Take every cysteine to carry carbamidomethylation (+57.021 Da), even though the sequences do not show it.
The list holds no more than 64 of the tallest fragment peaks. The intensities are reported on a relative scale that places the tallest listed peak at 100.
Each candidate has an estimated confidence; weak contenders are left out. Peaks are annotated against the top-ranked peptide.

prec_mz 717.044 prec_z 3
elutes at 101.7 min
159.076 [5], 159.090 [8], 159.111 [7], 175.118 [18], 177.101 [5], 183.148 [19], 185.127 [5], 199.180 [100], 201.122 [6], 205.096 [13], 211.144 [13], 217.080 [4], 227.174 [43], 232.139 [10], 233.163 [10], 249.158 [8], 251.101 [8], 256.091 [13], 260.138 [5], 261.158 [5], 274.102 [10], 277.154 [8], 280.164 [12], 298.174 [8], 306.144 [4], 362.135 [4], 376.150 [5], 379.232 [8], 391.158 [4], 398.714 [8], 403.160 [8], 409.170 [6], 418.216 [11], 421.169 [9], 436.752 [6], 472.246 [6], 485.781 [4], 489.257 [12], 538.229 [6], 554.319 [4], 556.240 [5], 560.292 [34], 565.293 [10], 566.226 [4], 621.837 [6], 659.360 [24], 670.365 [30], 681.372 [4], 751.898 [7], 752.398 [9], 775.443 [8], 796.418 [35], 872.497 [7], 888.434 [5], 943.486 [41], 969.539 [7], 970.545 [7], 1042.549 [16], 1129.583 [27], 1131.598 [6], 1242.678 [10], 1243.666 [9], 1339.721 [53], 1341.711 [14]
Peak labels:
175.118: y1 +R
232.139: y2 +G
418.216: y3 +W
489.257: y4 +A
560.292: y5 +A
659.360: y6 +V
796.418: y7 +H
398.714: y7++
943.486: y8 +F
472.246: y8++
1042.549: y9 +V
1129.583: y10 +S
565.293: y10++
1242.678: y11 +L
621.837: y11++
1339.721: y12 +P
670.365: y12++
751.898: y13++ +Y
888.434: y16++ +GTD
227.174: b2 +LL
199.180: a2
159.076: int(GT)
177.101: int(FG-CO)
183.148: int(PL-CO)
201.122: int(LS)
205.096: int(FG)
211.144: int(PL)
217.080: int(TD)
233.163: int(LF-CO)
256.091: int(GTD-H2O)
261.158: int(LF)
274.102: int(GTD)
280.164: int(PLS-H2O)
298.174: int(PLS)
306.144: int(FGT)
376.150: int(DYP)
421.169: int(FGTD)
681.372: int(PLSVFH)
159.090: imm(W)
752.398: y13++ isotope
Peptide matches:
* LLFGTDYPLSVFHVAAWGR | firm
Mods: none | Calculated mass: 2148.1156 Da | Matched intensity: 81% | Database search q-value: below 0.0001 | Taxon: Nitrospira moscoviensis | Observed mass: 2148.110 Da

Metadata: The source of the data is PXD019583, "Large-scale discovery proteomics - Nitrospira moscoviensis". Species of origin: Nitrospira moscoviensis. The proteins were cleaved with trypsin. What were the spectra measured on? Q Exactive.